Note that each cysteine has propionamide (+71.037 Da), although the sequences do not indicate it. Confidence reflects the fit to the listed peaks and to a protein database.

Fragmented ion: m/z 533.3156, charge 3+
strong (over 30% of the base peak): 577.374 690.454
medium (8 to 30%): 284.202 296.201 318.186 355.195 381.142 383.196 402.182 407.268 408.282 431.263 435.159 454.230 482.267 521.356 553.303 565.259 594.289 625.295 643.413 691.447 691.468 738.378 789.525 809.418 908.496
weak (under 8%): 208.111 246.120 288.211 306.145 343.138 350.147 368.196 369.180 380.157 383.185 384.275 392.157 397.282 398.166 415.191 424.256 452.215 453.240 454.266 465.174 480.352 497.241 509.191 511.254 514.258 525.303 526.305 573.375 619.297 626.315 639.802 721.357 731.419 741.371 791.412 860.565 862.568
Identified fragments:
* 407.27 = y3 +FLK
* 577.37 = y5 +GI
* 690.45 = y6 +L
* 789.53 = y7 +V
* 860.57 = y8 +A
* 453.24 = b4
* 625.30 = b6 +DG
* 738.38 = b7 +L
* 809.42 = b8 +A
* 908.50 = b9 +V
* 721.36 = b7-NH3
* 791.41 = b8-H2O
* 383.20 = internal PDGL
* 397.28 = internal LAVL
* 398.17 = internal QPDG
* 454.23 = internal PDGLA
* 553.30 = internal PDGLAV
First choice: VQQPDGLAVLGIFLK - 99%
Error: +0.7 ppm
Matched intensity: 47%
Cleavages seen: 7 of 14
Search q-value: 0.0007
Protein's organism: Homo sapiens
Order not fixed by the main ion series: V1-P4, D5-G6, G11-I12, F13-K15

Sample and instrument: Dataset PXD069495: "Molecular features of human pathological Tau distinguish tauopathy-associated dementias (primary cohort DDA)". Sample: Homo sapiens. The sample: material: cerebral cortex; clinical group: Alzheimer disease; extract: sarkosyl-insoluble fraction. Digestion enzyme: trypsin. Spectra from timsTOF Pro.